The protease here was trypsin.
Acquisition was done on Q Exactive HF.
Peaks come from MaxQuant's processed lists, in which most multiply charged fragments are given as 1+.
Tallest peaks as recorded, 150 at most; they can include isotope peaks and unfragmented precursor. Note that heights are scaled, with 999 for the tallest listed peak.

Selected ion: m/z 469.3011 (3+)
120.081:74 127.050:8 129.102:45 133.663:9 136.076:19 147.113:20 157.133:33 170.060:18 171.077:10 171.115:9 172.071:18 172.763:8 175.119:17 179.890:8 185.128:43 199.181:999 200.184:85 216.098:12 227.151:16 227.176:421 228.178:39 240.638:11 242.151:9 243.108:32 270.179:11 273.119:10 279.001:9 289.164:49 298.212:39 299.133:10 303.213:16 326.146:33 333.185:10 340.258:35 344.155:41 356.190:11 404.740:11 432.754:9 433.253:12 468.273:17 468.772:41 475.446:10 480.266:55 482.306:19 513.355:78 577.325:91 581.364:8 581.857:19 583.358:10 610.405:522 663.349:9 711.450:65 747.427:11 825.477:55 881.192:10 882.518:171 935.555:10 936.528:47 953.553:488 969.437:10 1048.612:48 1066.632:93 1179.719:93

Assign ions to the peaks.
- y1-H2O, 129.102
- y1, 147.113
- internal IA-CO, 157.133
- internal GN, 172.071
- internal IA, 185.128
- a2, 199.181
- a2 isotope, 200.184
- internal NT, 216.098
- b2, 227.176
- b2 isotope, 228.178
- internal IAG, 242.151
- internal AGN, 243.108
- internal GNT, 273.119
- internal LIA, 298.212
- y2, 303.213
- b3, 340.258
- internal AGNT, 344.155
- internal IAGN, 356.190
- y7-NH3^2+, 404.740
- y8-H2O^2+, 432.754
- y8-NH3^2+, 433.253
- y4, 513.355
- y11-H2O^2+, 581.364
- y11-NH3^2+, 581.857
- y5, 610.405
- y6, 711.450
- y8, 882.518
- y9-H2O, 935.555
- y9-NH3, 936.528
- y9, 953.553
- y10-H2O, 1048.612
- y10, 1066.632
- y11, 1179.719

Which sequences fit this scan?
LILIAGNTPPLRK
Estimated confidence: 0.99

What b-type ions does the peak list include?
b2 and b3.

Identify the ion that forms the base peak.
For m/z 199.181, the assignment is a2: the first 2 residues (LI), charge 1+, minus CO.

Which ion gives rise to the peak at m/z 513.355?
The peak at m/z 513.355 is assigned to y4, which represents the last 4 residues (PLRK), charge 1+.

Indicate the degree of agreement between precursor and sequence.
Theoretical m/z = 469.3012, thus error = -0.1 ppm.